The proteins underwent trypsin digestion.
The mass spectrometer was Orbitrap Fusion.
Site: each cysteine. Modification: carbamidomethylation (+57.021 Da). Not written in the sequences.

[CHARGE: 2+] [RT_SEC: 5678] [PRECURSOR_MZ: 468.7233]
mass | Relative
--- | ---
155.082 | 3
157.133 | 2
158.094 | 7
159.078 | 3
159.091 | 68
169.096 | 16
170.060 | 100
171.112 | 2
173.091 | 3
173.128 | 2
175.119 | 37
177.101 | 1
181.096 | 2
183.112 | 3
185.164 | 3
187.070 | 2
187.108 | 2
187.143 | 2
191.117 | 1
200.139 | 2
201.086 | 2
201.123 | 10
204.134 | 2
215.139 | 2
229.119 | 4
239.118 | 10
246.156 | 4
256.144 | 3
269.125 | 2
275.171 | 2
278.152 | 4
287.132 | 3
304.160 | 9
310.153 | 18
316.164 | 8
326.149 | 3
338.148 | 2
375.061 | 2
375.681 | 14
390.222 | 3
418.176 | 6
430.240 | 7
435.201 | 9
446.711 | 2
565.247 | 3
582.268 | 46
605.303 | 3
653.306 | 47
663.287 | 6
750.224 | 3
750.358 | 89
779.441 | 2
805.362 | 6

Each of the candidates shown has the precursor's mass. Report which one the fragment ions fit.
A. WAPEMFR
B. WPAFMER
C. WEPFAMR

Answer: B
Ion matches (b and y): 4 for A, 7 for B and 3 for C.

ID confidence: 99%
Labelled peaks: {"158.094": "y1-17", "159.091": "Imm-W", "169.096": "int(PA)", "175.119": "y1", "256.144": "a2", "287.132": "y2-17", "304.160": "y2", "316.164": "int(PAF)", "375.681": "y6^2", "418.176": "y3-17", "435.201": "y3", "565.247": "y4-17", "582.268": "y4", "653.306": "y5", "750.358": "y6"}